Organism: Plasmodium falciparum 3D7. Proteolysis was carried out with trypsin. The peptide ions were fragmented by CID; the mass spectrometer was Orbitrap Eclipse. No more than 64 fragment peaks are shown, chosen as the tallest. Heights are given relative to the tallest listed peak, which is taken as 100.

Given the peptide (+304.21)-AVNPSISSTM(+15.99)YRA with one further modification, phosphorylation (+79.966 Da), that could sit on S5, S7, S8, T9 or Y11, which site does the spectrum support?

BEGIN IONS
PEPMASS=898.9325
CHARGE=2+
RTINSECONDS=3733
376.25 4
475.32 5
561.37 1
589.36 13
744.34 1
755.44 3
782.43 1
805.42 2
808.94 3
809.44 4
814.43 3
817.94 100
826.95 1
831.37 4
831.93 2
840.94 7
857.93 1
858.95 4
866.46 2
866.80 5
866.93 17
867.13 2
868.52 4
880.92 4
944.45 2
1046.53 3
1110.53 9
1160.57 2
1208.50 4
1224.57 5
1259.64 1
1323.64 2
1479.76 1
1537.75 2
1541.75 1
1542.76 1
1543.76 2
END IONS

Site: S5. Peptide: (+304.21)-AVNPS(+79.97)ISSTM(+15.99)YRA. For y7 at 831.37 and y8 at 944.45, S5 gives a match and placement on S7 gives none. Placement on S5 fits y6 at 744.34, y7 at 831.37 and y8 at 944.45; placement on S8 does not. Supporting ion data: y6 at 744.34, y7 at 831.37 and y8 at 944.45. Fit: S5, not T9.

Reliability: very high
Annotation:
376.25: b1
475.32: b2
561.37: a3
589.36: b3
744.34: y6
755.44: b5-H3PO4
805.42: b12-H3PO4++
831.37: y7
866.93: precursor-CH4SO++
868.52: b6-H3PO4
944.45: y8
1110.53: y10-H3PO4
1208.50: y10
1323.64: y12-H3PO4